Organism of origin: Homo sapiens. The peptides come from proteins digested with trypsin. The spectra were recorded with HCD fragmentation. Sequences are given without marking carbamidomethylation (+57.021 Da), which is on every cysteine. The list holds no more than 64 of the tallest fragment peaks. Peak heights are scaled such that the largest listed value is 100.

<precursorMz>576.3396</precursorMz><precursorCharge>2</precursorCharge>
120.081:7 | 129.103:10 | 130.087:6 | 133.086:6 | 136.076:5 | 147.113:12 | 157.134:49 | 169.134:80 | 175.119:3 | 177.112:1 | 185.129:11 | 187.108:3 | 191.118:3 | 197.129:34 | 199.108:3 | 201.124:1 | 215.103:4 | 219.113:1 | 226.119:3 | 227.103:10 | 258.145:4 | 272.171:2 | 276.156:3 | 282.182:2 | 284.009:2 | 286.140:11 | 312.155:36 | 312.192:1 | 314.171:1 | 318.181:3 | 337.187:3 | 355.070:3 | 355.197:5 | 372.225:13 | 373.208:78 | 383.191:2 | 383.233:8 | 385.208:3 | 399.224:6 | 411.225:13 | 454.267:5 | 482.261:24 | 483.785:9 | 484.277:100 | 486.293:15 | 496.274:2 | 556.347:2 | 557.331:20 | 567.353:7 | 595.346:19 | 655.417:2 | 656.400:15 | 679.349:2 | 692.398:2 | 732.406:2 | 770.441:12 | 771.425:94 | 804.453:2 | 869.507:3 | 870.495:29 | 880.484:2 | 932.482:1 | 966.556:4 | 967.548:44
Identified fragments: 129.103 y1-18 | 130.087 y1-17 | 147.113 y1 | 157.134 a2 | 169.134 int PV-28 | 185.129 b2 | 187.108 int VD-28 | 197.129 int PV | 199.108 int PQ(deam)-28 | 215.103 int VD | 227.103 int PQ(deam) | 258.145 y2-18 | 276.156 y2 | 282.182 b3 | 286.140 int DVA | 312.155 int PVD | 314.171 int VDV | 355.197 y3-18 | 373.208 y3 | 385.208 int VDVA | 399.224 int DVAL | 411.225 int PVDV | 482.261 int PVDVA | 484.277 y9^2 | 486.293 y4 | 496.274 b5 | 557.331 y5 | 567.353 a6 | 595.346 b6 | 656.400 y6 | 771.425 y7 | 870.495 y8 | 967.548 y9
Proposed peptide: AIPVDVALPQ(deam)K
Chance of being right: 99%
Elemental formula: C53H90N12O16
Theoretical neutral mass: 1150.6598 Da
Precursor error: +4.2 ppm
Cleavages seen: 9 of 10
Taxon: Homo sapiens
Order not shown by the fragments: A1-I2